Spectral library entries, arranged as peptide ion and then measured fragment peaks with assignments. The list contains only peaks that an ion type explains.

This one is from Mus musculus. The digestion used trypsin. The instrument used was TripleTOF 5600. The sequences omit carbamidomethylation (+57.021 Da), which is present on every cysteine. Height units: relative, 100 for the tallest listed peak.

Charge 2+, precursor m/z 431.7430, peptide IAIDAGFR
157.13 16 a2
175.12 3 y1
185.13 21 b2
322.19 3 y2
379.21 15 y3
413.23 8 b4
450.24 46 y4
547.25 2 y5-H2O
548.26 7 y5-NH3
565.27 100 y5
678.36 15 y6
749.39 81 y7
Estimated probability: 0.99

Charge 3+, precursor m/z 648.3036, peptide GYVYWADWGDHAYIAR
193.10 42 a2
221.09 69 b2
320.17 43 b3
522.31 33 y4
593.34 27 y5
861.91 23 y14^2
902.44 100 y8
1070.51 8 y9-H2O
1088.53 31 y9
1203.55 63 y10
1256.58 8 y11-H2O
1274.60 79 y11
1623.77 86 y13
Estimated probability: 0.99